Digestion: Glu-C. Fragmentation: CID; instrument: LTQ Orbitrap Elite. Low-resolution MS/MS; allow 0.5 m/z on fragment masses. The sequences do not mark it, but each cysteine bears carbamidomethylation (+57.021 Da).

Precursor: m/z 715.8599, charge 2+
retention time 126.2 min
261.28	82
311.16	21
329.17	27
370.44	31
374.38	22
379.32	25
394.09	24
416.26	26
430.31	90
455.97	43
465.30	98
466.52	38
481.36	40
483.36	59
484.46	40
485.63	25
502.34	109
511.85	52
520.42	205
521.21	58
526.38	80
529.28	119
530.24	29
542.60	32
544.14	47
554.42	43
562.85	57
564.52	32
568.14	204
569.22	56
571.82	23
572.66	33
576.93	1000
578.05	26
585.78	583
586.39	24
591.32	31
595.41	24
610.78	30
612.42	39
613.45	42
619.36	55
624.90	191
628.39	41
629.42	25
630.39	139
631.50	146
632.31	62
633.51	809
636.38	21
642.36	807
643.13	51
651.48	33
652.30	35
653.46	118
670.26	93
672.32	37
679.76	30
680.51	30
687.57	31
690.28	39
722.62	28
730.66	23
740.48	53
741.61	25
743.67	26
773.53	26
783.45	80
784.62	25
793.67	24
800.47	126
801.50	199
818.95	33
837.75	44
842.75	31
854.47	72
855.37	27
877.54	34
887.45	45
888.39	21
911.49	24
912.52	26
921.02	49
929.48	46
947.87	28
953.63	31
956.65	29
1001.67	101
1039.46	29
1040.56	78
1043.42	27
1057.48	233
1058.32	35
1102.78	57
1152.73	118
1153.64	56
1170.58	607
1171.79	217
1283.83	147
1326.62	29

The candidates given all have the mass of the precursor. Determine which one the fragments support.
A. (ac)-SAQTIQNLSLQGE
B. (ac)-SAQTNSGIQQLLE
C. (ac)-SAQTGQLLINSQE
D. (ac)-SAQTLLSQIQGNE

Option B: (ac)-SAQTNSGIQQLLE. Compare the matched b and y ions: 6 for A, 18 for B, 5 for C and 7 for D.

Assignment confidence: confident, 99%
Assigned peaks:
261.28	y2
311.16	b3-H2O
329.17	b3
374.38	y3
430.31	b4
502.34	y4
526.38	b5-H2O
612.42	y5-H2O
630.39	y5
631.50	b6
632.31	b6 iso1
670.26	b7-H2O
743.67	y6
800.47	y7
801.50	b8
911.49	b9-H2O
912.52	b9-NH3
929.48	b9
1001.67	y9
1040.56	b10-NH3
1057.48	b10
1058.32	b10 iso1
1102.78	y10
1152.73	b11-H2O
1170.58	b11
1283.83	b12